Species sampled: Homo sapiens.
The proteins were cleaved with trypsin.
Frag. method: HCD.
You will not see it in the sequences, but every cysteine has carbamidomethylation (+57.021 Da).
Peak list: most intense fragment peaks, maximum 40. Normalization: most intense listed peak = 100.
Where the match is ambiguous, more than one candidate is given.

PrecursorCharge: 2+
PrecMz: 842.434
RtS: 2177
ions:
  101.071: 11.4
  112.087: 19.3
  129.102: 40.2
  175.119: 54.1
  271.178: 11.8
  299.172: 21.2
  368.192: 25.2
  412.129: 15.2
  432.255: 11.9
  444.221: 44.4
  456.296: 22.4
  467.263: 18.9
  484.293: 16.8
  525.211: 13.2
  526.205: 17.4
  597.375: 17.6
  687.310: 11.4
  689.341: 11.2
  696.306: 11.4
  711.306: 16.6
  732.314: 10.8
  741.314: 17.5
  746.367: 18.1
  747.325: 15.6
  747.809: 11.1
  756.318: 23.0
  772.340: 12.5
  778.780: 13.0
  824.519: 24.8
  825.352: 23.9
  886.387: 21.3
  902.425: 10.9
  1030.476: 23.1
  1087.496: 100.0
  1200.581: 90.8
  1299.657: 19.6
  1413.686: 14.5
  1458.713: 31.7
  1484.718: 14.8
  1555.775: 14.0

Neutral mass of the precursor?
Multiplying (m/z − 1.00728) by 2 gives a neutral mass of 1682.853 Da.

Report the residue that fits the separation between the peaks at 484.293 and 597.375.
The gap amounts to 113.082; the matching residue is leucine or isoleucine (L/I) at residue mass 113.084.

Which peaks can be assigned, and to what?
Q immonium at 101.071 | R-NH3 immonium at 112.087 | y1 at 175.119 | b3 at 271.178 | int(GLQ) at 299.172 | b4-NH3 at 368.192 | y4 at 444.221 | a5 at 456.296 | b5-NH3 at 467.263 | b5 at 484.293 | b6 at 597.375 | b15-NH3++ at 689.341 | b16-H2O++ at 746.367 | y8 at 902.425 | y10 at 1030.476 | y11 at 1087.496 | y12 at 1200.581 | y13 at 1299.657 | y14 at 1413.686 | y15 at 1484.718 | y16 at 1555.775

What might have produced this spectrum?
KAANVLGGACGLQPGDR
P(correct): 99%

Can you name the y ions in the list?
y1, y4, y8, y10, y11, y12, y13, y14, y15 and y16.

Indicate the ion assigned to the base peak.
The identity of the m/z 1087.496 peak is y11: the last 11 residues (GGACGLQPGDR), charge 1+.

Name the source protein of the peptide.
Acyl-coenzyme A synthetase ACSM5, mitochondrial (ACSM5, Q6NUN0), residues 101 to 117.

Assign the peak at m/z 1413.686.
At m/z 1413.686 the ion is y14, which denotes the last 14 residues (NVLGGACGLQPGDR), charge 1+.